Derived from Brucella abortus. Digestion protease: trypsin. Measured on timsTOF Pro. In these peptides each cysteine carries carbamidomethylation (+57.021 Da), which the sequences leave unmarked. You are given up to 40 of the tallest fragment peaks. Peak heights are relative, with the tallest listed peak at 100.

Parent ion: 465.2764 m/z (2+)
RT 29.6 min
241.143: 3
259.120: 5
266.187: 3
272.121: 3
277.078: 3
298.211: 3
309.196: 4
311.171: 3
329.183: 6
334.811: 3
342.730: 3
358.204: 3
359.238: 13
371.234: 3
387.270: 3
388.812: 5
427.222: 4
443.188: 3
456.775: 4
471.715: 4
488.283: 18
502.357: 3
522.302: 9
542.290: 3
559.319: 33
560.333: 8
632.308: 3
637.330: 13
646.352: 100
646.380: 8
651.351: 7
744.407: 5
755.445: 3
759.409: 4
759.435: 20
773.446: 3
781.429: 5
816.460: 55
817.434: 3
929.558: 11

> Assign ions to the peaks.
359.238: y3, 488.283: y4, 559.319: y5, 646.352: y6, 759.435: y7, 816.460: y8, 371.234: b4, 755.445: b8, 542.290: y5-NH3, 266.187: b3-H2O, 329.183: int GLSA

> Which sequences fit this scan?
LGLSAEALR
Assignment confidence: very high
Next best: none

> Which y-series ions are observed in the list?
y3, y4, y5, y6, y7 and y8.

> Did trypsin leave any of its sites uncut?
It has none.